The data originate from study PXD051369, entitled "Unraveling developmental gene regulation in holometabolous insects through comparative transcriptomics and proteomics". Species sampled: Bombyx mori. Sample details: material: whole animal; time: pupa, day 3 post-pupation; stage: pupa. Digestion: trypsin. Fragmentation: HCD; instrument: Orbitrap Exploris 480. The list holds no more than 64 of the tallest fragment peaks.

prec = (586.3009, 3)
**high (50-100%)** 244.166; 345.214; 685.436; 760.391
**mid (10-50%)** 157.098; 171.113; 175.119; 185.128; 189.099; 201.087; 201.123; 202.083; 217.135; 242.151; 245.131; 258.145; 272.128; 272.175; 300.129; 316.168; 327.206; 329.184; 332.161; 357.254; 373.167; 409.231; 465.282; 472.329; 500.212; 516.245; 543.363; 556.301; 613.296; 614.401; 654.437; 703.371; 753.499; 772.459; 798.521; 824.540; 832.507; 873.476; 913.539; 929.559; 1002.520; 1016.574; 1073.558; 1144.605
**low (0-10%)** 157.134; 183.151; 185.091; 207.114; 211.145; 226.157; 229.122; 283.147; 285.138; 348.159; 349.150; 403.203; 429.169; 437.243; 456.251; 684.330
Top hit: (+57.02)-NQEAIAAEIGFFHPR (confidence 0.75)
Neutral mass: 1755.881 Da
Annotation:
- 175.119: y1
- 272.175: y2
- 300.129: b2
- 327.206: int(AIAA)
- 409.231: y3
- 429.169: b3
- 437.243: y7(2+)
- 500.212: b4
- 556.301: y4
- 613.296: b5
- 684.330: b6
- 703.371: y5
- 760.391: y6
- 873.476: y7
- 1002.520: y8
- 1073.558: y9
- 1144.605: y10